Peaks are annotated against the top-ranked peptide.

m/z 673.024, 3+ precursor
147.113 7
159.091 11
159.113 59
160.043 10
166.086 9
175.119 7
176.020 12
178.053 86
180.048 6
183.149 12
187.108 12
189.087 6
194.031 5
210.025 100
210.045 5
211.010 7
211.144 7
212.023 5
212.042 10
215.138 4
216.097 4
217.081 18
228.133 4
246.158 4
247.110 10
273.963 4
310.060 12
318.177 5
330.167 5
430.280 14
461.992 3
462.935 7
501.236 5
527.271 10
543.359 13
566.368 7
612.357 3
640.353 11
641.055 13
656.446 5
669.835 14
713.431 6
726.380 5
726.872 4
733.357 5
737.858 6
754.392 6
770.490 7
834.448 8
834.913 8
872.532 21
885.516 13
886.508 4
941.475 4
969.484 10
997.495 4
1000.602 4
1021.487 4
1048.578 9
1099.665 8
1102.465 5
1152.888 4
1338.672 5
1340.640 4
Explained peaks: 175.12 (y1), 246.16 (y2), 430.28 (y4), 527.27 (b4), 543.36 (y5), 612.36 (a5), 640.35 (b5), 656.45 (y6), 737.86 (b12²⁺), 754.39 (b6), 770.49 (y7), 885.52 (y8), 969.48 (b8), 1048.58 (y9)
Match: RQNQINSQYDNLLALAR
Conf.: confident, 99%
Chemical formula: C85H141N29O28 | Share of listed intensity explained: 17% | Cleavages seen: 11 of 16 | From protein: Spectrin alpha chain (alpha-Spec, P13395) | Location: 1047-1063 | Species: Drosophila melanogaster | Precursor neutral mass: 2016.050 Da

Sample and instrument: Origin (species): Drosophila melanogaster. Sample conditions: material: whole adult flies; extract: anti-GFP immunoprecipitate. Cleaved with trypsin. MS/MS acquired on Q Exactive.